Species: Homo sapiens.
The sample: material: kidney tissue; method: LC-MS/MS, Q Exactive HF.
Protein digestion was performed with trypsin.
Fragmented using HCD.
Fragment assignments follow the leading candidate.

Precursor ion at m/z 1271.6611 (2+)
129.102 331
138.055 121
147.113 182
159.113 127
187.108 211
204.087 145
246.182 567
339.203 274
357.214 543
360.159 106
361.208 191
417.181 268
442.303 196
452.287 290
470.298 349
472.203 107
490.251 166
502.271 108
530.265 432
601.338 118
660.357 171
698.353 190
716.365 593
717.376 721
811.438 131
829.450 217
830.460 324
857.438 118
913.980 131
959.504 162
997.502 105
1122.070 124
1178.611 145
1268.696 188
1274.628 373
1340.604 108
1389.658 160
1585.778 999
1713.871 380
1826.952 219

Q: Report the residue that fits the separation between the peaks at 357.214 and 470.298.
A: The residue matching the gap of 113.084 is leucine or isoleucine (L/I), residue mass 113.084.

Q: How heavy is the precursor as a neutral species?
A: By the relation M = (m/z − 1.00728) × 2, M is 2541.308 Da.

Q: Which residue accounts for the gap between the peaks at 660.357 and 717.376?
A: A gap of 57.019 fits glycine (G), residue mass 57.021.

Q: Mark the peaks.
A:
mz,ion
147.11,y1
246.18,y2
361.21,y3
490.25,y4
660.36,y6
717.38,y7
830.46,y8
959.50,y9
1274.63,y11
1389.66,y12
1585.78,y14
1713.87,y15
857.44,y15^2+
1826.95,y16
913.98,y16^2+
1122.07,y20^2+
1178.61,y21^2+
187.11,b2
357.21,b4
470.30,b5
601.34,b6
716.37,b7
829.45,b8
1268.70,b12
129.10,y1-H2O
339.20,b4-H2O
452.29,b5-H2O
698.35,b7-H2O
811.44,b8-H2O
159.11,a2
442.30,a5
360.16,int(LMD)
417.18,int(GLMD)

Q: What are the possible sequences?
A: {"SVIGLMDIKPVDWEEIGGLEDVK": "firm"}

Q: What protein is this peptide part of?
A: ATPase family gene 2 protein homolog B (AFG2B, Q9BVQ7), residues 451 to 473.

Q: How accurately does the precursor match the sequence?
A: m/z calculated: 1271.6591. Resulting error: +1.6 ppm.